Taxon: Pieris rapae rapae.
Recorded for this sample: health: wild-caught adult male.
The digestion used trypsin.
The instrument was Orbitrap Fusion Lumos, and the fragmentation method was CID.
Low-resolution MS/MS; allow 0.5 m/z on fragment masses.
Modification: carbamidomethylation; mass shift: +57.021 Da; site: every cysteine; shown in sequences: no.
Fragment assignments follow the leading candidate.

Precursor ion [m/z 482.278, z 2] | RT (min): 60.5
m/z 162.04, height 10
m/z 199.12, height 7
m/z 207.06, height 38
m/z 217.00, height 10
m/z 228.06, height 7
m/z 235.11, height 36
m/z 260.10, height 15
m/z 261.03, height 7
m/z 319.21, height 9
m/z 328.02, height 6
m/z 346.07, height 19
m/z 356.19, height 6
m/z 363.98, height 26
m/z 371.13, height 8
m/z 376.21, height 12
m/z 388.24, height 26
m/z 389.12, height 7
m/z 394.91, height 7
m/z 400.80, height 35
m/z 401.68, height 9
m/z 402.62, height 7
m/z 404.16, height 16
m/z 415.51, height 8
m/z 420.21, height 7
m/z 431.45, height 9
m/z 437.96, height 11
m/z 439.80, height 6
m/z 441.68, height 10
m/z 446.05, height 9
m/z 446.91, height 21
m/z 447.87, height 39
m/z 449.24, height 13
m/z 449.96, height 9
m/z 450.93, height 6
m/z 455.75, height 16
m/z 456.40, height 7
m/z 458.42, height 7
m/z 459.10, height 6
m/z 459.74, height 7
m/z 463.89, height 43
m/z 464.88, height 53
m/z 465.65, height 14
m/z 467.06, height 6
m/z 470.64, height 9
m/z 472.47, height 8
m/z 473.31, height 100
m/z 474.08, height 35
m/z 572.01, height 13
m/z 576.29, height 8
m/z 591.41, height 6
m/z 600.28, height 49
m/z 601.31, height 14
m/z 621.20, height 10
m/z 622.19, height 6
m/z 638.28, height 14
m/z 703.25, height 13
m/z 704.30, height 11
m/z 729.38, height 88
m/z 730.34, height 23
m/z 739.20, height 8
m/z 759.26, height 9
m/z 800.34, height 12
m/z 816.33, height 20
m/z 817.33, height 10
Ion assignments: p-H2O++ at 473.31, y6 at 729.38, y5 at 600.28, a2 at 207.06, b2 at 235.11, y3 at 388.24, b3 at 363.98, y6 isotope at 730.34, y7 at 816.33, b3-H2O at 346.07, y2 at 260.10, y5 isotope at 601.31, b7-NH3 at 800.34, b2-H2O at 217.00, y3-NH3 at 371.13, b5 at 576.29, y3 isotope at 389.12, b4-H2O at 459.10
Best candidate: FSEIVQLK [confident]
Monoisotopic mass: 962.5437 Da | Backbone bonds with an ion: 5 of 7 | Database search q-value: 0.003 | Observed mass: 962.541 Da | Residues whose order the peaks leave open: I4-V5, L7-K8